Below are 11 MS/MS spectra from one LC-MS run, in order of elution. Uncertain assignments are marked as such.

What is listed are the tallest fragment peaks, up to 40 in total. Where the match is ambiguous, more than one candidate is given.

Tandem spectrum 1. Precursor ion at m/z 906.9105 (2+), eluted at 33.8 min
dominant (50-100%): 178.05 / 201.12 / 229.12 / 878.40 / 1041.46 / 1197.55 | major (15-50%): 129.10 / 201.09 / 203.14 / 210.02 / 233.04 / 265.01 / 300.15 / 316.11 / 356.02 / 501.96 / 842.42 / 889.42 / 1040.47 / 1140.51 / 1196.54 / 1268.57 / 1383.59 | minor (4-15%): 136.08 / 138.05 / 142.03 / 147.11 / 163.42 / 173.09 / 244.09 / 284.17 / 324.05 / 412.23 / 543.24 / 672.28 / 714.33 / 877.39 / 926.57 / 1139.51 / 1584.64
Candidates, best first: {"VEAEDAGVYYC[+71.0371]QQHK via the M+2 peak": "strong, 90%"}
Interpreted peaks: y1-H2O+ 129.10, imm(Y) 136.08, y1+ 147.11, a2+ 201.12, b2+ 229.12, internal-DAG 244.09, y2+ 284.17, b3+ 300.15, internal-AED 316.11, y3+ 412.23, b7+ 672.28, y5+ 714.33, y6+ 877.39, y6+ isotope 878.40, y7+ 1040.47, y9+ 1196.54, y9+ isotope 1197.55

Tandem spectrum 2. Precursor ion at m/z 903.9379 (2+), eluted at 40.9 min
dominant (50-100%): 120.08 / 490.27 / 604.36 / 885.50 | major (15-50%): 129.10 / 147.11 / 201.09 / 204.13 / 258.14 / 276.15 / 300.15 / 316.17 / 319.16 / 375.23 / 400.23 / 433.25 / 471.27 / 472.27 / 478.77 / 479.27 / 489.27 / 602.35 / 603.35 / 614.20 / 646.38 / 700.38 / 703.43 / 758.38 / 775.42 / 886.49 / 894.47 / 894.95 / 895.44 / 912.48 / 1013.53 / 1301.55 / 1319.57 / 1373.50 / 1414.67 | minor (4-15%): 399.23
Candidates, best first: {"SGFTC[+71.0371]QVTHEGTIVEK": "strong, 90%"}
Interpreted peaks: imm(F) 120.08, y1-H2O+ 129.10, y1+ 147.11, y2-H2O+ 258.14, y2+ 276.15, y3+ 375.23, y6+ 646.38, y13++ 758.38, y7+ 775.42, y8-H2O+ 894.47, prec-NH3++ 895.44, y8+ 912.48, y9+ 1013.53, b12-H2O+ 1301.55, b12+ 1319.57

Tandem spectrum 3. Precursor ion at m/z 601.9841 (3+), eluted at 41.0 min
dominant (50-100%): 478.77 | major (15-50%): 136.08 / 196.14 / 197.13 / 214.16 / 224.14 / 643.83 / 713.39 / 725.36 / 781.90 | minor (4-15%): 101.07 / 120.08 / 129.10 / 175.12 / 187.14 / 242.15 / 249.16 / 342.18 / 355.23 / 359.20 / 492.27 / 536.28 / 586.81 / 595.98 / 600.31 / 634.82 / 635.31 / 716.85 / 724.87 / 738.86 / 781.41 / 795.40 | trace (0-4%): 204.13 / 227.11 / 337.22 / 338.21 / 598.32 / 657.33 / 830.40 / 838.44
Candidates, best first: {"QLIYST(fo)NSRPTGVPSR": "weak, 60%", "QLIYSTNS(fo)RPTGVPSR": "very weak, 20%", "QLIYS(fo)TNSRPTGVPSR": "very weak, 10%"}
Interpreted peaks (first sequence): a1+ 101.07, imm(Y) 136.08, y1+ 175.12, internal-VP 197.13, a2+ 214.16, b2-H2O+ 224.14, b2+ 242.15, b3-H2O+ 337.22, b3-NH3+ 338.21, y3-NH3+ 342.18, b3+ 355.23, y3+ 359.20, y9++ 478.77, prec-H2O+++ 595.98, y6-H2O+ 598.32, y11++ 600.31, y12-H2O++ 634.82, y12-NH3++ 635.31, y12++ 643.83, y7+ 713.39, y13-NH3++ 716.85, y13++ 725.36, y14++ 781.90, b7-H2O+ 830.40, y15++ 838.44

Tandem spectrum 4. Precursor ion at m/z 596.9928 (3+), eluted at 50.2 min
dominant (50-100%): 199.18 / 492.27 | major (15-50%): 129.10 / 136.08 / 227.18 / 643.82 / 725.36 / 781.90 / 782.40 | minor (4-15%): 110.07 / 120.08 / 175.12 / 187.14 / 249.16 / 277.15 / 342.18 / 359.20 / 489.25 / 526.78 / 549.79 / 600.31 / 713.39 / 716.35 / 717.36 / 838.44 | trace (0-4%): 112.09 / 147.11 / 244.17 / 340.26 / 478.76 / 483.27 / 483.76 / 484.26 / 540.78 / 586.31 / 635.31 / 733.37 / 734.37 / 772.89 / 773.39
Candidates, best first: {"LLIYSTNS(fo)RPTGVPSR": "weak, 55%", "LLIYST(fo)NSRPTGVPSR": "very weak, 10%", "LLIYS(fo)TNSRPTGVPSR": "very weak, 10%"}
Interpreted peaks (first sequence): imm(R-NH3) 112.09, imm(Y) 136.08, y1+ 175.12, a2+ 199.18, b2+ 227.18, internal-IY-CO 249.16, internal-IY 277.15, b3+ 340.26, y3-NH3+ 342.18, y3+ 359.20, y9-H2O++ 483.76, y9-H2O++ isotope 484.26, y10-H2O++ 540.78, y10++ 549.79, y11++ 600.31, y12-NH3++ 635.31, y12++ 643.82, y7+ 713.39, y13-H2O++ 716.35, y13++ 725.36, y14-H2O++ 772.89, y14-NH3++ 773.39, y14++ 781.90, y14++ isotope 782.40, y15++ 838.44

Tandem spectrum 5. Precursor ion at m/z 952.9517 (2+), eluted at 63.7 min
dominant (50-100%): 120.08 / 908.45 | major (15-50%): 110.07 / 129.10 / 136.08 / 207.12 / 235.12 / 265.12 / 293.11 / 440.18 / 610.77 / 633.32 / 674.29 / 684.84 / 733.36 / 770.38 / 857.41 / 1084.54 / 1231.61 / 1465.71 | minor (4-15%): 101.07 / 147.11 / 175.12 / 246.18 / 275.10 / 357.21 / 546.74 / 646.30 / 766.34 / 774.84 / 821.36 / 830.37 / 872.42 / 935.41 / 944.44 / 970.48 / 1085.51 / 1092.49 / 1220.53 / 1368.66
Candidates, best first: {"(fo)-TYFPHFNLSHGSDQVK": "strong, 85%"}
Elemental formula: C87H121N23O26; Calculated mass: 1903.8853 Da; Backbone bonds with an ion: 12 of 15
Interpreted peaks: imm(Q) 101.07, imm(H) 110.07, imm(F) 120.08, y1-H2O+ 129.10, imm(Y) 136.08, y1+ 147.11, internal-PH-CO 207.12, internal-PH 235.12, y2+ 246.18, a2+ 265.12, b2-H2O+ 275.10, b2+ 293.11, y3-NH3+ 357.21, b3+ 440.18, y6+ 633.32, b5+ 674.29, y12++ 684.84, y13++ 733.36, b13++ 766.34, y7+ 770.38, b6+ 821.36, b14++ 830.37, y8+ 857.41, b7+ 935.41, prec-NH3++ 944.44, y9+ 970.48, y10+ 1084.54, y11+ 1231.61, y12+ 1368.66, y13+ 1465.71

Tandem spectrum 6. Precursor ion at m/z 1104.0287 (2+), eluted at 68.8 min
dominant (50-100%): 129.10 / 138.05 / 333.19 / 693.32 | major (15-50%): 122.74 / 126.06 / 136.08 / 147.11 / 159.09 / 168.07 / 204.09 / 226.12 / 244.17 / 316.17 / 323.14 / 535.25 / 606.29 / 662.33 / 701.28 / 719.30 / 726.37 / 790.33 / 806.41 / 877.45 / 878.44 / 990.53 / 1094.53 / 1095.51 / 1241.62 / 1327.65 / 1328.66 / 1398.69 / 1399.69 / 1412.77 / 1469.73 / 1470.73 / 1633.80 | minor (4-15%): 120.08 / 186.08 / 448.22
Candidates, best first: {"QSNN(deam)KYAASSYLALSASDWK via the M+2 peak": "weak, 60%", "QSN(deam)NKYAASSYLALSASDWK via the M+2 peak": "very weak, 30%"}
Interpreted peaks (first sequence): y1-H2O+ 129.10, imm(Y) 136.08, y1+ 147.11, imm(W) 159.09, y2-NH3+ 316.17, y2+ 333.19, y3+ 448.22, y4+ 535.25, y5+ 606.29, y6+ 693.32, b6-NH3+ 719.30, y14-H2O++ 726.37, b7-NH3+ 790.33, y7+ 806.41, y8+ 877.45, y9+ 990.53, prec-NH3++ 1094.53, y12+ 1327.65, y12+ isotope 1328.66, y13+ 1398.69, y13+ isotope 1399.69, y14+ 1469.73, y14+ isotope 1470.73

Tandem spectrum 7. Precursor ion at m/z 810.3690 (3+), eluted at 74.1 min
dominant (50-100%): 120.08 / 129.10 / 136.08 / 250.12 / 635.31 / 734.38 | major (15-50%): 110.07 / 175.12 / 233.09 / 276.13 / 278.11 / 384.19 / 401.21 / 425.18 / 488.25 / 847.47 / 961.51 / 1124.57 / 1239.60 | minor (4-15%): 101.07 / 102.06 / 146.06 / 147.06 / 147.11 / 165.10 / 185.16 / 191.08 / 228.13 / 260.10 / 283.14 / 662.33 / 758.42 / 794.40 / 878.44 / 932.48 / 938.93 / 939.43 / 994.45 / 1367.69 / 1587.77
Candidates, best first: {"NYFQC[+71.0371]N[+0.9840]GYKDYNLVFSPER": "strong, 90%"}
Interpreted peaks: imm(Q) 101.07, imm(E) 102.06, imm(F) 120.08, imm(Y) 136.08, y1+ 175.12, internal-NL 228.13, a2+ 250.12, b2-H2O+ 260.10, internal-FQ 276.13, b2+ 278.11, y3-NH3+ 384.19, y3+ 401.21, b3+ 425.18, y4+ 488.25, y5+ 635.31, y6+ 734.38, y13++ 794.40, y7+ 847.47, y15++ 938.93, y15++ isotope 939.43, y8+ 961.51, y16-NH3++ 994.45, y9+ 1124.57, y10+ 1239.60, y11+ 1367.69, y13+ 1587.77

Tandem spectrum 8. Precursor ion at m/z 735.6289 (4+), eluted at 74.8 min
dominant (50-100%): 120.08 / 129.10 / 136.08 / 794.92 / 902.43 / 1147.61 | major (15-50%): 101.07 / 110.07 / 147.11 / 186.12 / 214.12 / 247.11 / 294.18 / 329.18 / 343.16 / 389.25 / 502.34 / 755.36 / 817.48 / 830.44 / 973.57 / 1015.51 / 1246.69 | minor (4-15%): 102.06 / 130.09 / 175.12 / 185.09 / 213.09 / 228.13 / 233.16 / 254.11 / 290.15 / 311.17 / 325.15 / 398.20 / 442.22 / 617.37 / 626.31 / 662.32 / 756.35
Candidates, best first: {"GPDKDIEFIYTAPSSAVC[+71.0371]GVSLDIGGKK via the M+1 peak": "strong, 90%"}
Interpreted peaks: imm(E) 102.06, imm(F) 120.08, y1-H2O+ 129.10, y1-NH3+ 130.09, imm(Y) 136.08, y1+ 147.11, internal-PS 185.09, internal-GK 186.12, internal-PD 213.09, internal-IGG 228.13, internal-APSS 343.16, y4+ 389.25, b4+ 398.20, y5+ 502.34, y6+ 617.37, b6+ 626.31, b7+ 755.36, y16++ 794.92, y8+ 817.48, y17++ 830.44, b8+ 902.43, y10+ 973.57, b9+ 1015.51, y11+ 1147.61, y12+ 1246.69

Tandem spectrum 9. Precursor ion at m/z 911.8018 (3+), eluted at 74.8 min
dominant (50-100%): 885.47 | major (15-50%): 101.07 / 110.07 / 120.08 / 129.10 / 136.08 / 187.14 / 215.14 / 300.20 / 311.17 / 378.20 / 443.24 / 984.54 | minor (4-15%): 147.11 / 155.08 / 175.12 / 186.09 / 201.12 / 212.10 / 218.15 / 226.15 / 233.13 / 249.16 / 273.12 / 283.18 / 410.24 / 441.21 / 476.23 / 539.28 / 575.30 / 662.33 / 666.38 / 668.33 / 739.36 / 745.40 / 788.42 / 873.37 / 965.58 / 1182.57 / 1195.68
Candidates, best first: {"TIYISGQIGM(ox)DPASGQLVPGGVVEEAK via the M+1 peak": "strong, 85%"}
Elemental formula: C119H194N30O41S; Calculated mass: 2731.3738 Da; Backbone bonds with an ion: 9 of 26; Taxon: Sus scrofa
Interpreted peaks: imm(Q) 101.07, y1-H2O+ 129.10, imm(Y) 136.08, y1+ 147.11, internal-PG 155.08, internal-GQ 186.09, a2+ 187.14, y2-NH3+ 201.12, internal-PGG 212.10, b2+ 215.14, y2+ 218.15, internal-SGQ 273.12, internal-VPGG 311.17, b3+ 378.20, internal-PGGVV 410.24, internal-PASGQ 441.21, y9++ 443.24, y4+ 476.23, internal-PGGVVE 539.28, y5+ 575.30, y8+ 788.42, y9+ 885.47, y10+ 984.54

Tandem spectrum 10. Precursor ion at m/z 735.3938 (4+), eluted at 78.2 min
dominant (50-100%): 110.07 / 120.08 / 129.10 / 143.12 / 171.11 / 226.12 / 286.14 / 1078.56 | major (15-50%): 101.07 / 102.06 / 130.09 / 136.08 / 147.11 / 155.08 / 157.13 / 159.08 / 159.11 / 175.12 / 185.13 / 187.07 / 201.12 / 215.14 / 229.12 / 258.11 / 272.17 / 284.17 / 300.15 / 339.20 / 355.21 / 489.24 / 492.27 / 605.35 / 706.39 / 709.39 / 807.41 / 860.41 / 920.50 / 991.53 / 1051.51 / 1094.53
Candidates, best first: {"VADALTKAVGHLDDLPGALSALSDLHAHK via the M+3 peak": "strong, 90%"}
Elemental formula: C129H211N37O41; Calculated mass: 2934.5563 Da; Backbone bonds with an ion: 11 of 28
Interpreted peaks: imm(H) 110.07, y1-H2O+ 129.10, y1-NH3+ 130.09, a2+ 143.12, y1+ 147.11, internal-PG 155.08, internal-AL-CO 157.13, internal-SA 159.08, b2+ 171.11, internal-AL 185.13, internal-AD 187.07, internal-LS 201.12, internal-LT 215.14, internal-PGA 226.12, internal-LD 229.12, internal-ADA 258.11, y2+ 284.17, b3+ 286.14, internal-DAL 300.15, internal-LPGA 339.20, y3+ 355.21, y4+ 492.27, y5+ 605.35, y7+ 807.41, y8+ 920.50, y9+ 991.53, y10+ 1078.56

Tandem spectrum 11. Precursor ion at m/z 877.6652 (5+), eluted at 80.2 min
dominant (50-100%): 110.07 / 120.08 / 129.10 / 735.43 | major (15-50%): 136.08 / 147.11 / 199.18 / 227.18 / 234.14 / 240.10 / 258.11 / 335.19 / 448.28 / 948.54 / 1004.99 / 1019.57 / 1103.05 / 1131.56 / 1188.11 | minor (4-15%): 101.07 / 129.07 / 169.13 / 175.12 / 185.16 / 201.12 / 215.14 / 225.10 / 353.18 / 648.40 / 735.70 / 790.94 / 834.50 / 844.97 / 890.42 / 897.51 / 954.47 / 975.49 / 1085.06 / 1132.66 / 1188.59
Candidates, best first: {"LLSHC[+71.0371]LLVTLAAHHPDDFNPSVHASLDKFLANVSTVLTSK via the M+2 peak": "moderate, 80%", "LLSHC[+71.0371]LLVTLAAHHPDDFN[+0.9840]PSVHASLDKFLANVSTVLTSK via the M+1 peak": "very weak, 10%"}
Interpreted peaks (first sequence): imm(H) 110.07, imm(F) 120.08, y1-H2O+ 129.10, y1+ 147.11, a2+ 199.18, internal-LS 201.12, internal-TL 215.14, internal-SH 225.10, b2+ 227.18, y2+ 234.14, y3+ 335.19, y4+ 448.28, y6+ 648.40, y7+ 735.43, b14++ 790.94, y17++ 897.51, y9+ 948.54, y10+ 1019.57, b19++ 1085.06, y11+ 1132.66

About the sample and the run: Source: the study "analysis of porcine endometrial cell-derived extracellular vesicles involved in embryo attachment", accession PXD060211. Origin (species): Sus scrofa domesticus. Sample conditions: strain: primary endometrial cells; material: extracellular vesicles from cell culture medium; medium: DMEM without fetal bovine serum. The peptides result from digestion with trypsin. The spectra were recorded on Q Exactive.